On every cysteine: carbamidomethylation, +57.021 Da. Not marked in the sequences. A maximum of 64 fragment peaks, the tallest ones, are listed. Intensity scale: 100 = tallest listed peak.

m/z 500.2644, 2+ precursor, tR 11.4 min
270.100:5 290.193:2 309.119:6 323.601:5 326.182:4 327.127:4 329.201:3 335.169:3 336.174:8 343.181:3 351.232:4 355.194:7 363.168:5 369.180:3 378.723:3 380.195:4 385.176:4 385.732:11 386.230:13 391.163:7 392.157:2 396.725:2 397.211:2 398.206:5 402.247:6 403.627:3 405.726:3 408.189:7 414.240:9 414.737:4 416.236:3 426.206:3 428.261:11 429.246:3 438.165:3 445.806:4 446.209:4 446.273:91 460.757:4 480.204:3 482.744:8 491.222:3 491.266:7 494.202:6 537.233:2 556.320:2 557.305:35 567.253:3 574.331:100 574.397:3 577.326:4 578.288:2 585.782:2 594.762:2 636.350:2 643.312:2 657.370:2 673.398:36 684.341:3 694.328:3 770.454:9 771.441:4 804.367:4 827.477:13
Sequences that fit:
1. GDGPVQGTIR (almost certain)
Mods: none | Intensity explained: 68% | Bonds covered: 5 of 9 | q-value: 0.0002 | Protein match: Superoxide dismutase [Cu-Zn] (SOD1, P09670) | Protein positions: 11-20 | Protein's organism: Ovis aries | Precursor neutral mass: 998.514 Da | Stretches of unproven order: G1-D2, G7-R10
Peaks accounted for: [(309.119, "b4-H2O"), (327.127, "b4"), (369.180, "internal DGPV"), (385.732, "y7^2+"), (398.206, "a5"), (405.726, "y8-NH3^2+"), (408.189, "b5-H2O"), (414.240, "y8^2+"), (426.206, "b5"), (428.261, "y4-H2O"), (429.246, "y4-NH3"), (446.273, "y4"), (491.266, "prec-H2O^2+"), (537.233, "b6-NH3"), (556.320, "y5-H2O"), (557.305, "y5-NH3"), (574.331, "y5"), (673.398, "y6"), (694.328, "b8-H2O"), (770.454, "y7"), (827.477, "y8")]

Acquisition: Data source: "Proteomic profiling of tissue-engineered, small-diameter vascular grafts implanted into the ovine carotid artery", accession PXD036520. The analysed material came from Ovis aries. Enzyme used for proteolysis: trypsin. Measured on timsTOF Pro.